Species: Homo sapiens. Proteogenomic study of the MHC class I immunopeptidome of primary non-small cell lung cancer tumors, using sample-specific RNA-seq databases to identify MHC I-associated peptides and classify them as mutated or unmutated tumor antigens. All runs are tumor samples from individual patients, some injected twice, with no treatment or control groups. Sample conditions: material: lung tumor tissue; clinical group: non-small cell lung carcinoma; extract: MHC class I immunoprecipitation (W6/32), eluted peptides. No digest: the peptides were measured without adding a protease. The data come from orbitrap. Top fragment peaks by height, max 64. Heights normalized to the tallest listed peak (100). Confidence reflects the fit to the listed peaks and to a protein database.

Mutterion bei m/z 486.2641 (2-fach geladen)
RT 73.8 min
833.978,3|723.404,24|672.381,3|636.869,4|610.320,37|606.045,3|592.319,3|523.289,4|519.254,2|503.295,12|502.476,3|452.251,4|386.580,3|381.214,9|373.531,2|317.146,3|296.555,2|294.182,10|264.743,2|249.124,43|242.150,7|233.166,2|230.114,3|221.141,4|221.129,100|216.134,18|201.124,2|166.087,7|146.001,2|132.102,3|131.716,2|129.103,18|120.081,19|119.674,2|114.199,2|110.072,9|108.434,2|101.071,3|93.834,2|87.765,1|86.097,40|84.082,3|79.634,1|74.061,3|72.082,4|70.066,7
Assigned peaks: 166.09 y1 +F | 294.18 y2 +K | 381.21 y3 +S | 452.25 y4 +A | 523.29 y5 +A | 610.32 y6 +S | 723.40 y7 +I | 249.12 b2 +TF | 74.06 a1 | 221.13 a2 | 201.12 int. IS | 216.13 int. SK | 230.11 int. SAA | 317.15 int. SAAS | 84.08 K-NH3 immonium | 86.10 L/I immonium | 120.08 F immonium
What it could be:
* TFISAASKF [firm, 99%]
Mass error: +1.3 ppm | Explained intensity: 75% | Cleavages seen: 7 of 8 | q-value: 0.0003 | Species: Homo sapiens